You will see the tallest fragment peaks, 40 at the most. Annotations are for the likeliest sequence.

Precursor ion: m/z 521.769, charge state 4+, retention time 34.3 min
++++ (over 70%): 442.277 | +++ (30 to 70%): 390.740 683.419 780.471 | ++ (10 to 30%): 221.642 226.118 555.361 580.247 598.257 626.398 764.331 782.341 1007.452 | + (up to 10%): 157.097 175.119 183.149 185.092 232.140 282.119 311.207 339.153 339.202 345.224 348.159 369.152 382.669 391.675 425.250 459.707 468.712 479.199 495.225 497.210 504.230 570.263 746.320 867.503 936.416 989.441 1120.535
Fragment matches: y1 (175.119), y4^2+ (221.642), b3 (226.118), y2 (232.140), y4-NH3 (425.250), y4 (442.277), y5 (555.361)
ID: GAPTM(ox)EGSLEFKQHLLPGR - 50%; GAPTM(ox)EGSLEFKQHLPLGR - 40%
These differ by one swap of neighbours.

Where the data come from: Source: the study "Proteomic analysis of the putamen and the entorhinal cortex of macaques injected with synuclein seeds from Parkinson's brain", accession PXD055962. Sample details: organism: Papio (baboon). Proteolytic enzyme: trypsin. The instrument in this experiment was Orbitrap Fusion Lumos; ions were fragmented by HCD.